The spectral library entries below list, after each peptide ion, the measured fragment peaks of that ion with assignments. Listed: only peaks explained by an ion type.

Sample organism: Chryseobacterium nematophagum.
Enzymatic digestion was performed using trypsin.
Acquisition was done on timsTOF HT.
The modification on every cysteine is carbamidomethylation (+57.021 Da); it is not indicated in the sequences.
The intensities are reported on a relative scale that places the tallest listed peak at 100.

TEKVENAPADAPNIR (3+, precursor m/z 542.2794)
284.124|20% <internal PAD> / 315.128|12% <internal ENA>
341.184|10% <b3-H2O> / 499.295|46% <y4>
519.733|9% <b10-NH3++> / 553.299|10% <y5-NH3>
570.335|44% <y5> / 587.301|14% <b5>
683.345|14% <b6-H2O> / 684.321|23% <b6-NH3>
685.360|100% <y6> / 701.348|19% <b6>
756.396|92% <y7> / 762.402|16% <y14++>
772.388|67% <b7> / 853.456|52% <y8>
Estimated probability: 99%

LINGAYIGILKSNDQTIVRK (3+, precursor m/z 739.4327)
341.219|2% <b3> / 356.193|2% <internal INGA>
405.214|1% <internal GAYI> / 469.276|1% <b5>
604.345|1% <a6> / 615.321|2% <b6-NH3>
632.346|1% <b6> / 651.382|4% <y11++>
728.396|1% <b7-NH3> / 744.477|4% <y6>
802.448|2% <b8> / 929.535|1% <y17-H2O++>
973.540|2% <y8> / 987.044|4% <y18-NH3++>
1060.571|7% <y9> / 1188.666|6% <y10>
1301.760|2% <y11> / 1414.843|4% <y12>
1453.846|4% <y13-H2O> / 1471.862|23% <y13>
1566.914|1% <y14-H2O> / 1584.944|15% <y14>
1731.003|1% <y15-NH3> / 1748.005|21% <y15>
1819.052|7% <y16> / 1876.074|22% <y17>
1973.079|2% <y18-NH3> / 1990.114|100% <y18>
2086.167|3% <y19-NH3> / 2103.195|13% <y19>
2216.278|6% <precursor>
Estimated probability: 99%